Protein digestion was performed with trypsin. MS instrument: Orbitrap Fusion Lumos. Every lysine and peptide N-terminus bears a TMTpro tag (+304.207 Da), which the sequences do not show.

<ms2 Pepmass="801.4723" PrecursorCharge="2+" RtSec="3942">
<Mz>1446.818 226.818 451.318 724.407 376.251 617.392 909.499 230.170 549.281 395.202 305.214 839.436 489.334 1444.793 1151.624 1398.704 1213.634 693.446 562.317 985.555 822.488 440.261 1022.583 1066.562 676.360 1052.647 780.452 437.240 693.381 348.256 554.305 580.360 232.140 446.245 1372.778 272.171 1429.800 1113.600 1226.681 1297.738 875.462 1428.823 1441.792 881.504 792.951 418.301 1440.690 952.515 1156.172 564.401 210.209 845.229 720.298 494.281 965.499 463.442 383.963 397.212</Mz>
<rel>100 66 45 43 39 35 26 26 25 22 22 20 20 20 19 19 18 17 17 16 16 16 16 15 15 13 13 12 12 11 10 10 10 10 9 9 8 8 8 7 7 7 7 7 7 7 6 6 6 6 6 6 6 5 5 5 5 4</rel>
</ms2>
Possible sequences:
#1 ALQYELEK: secure
Calculated monoisotopic mass: 1600.9322 Da; Error: -1.3 ppm; Intensity explained: 35%; Cleavages seen: 7 of 7; Order taken from the database: none
Fragment annotation: 305.214 is tag ion | 348.256 is a_1 | 376.251 is b_1 | 451.318 is y_1 | 489.334 is b_2 | 580.360 is y_2 | 617.392 is b_3 | 693.446 is y_3 | 780.452 is b_4 | 792.951 is p-NH3(2+) | 822.488 is y_4 | 881.504 is a_5 | 909.499 is b_5 | 985.555 is y_5 | 1022.583 is b_6 | 1113.600 is y_6 | 1151.624 is b_7 | 1226.681 is y_7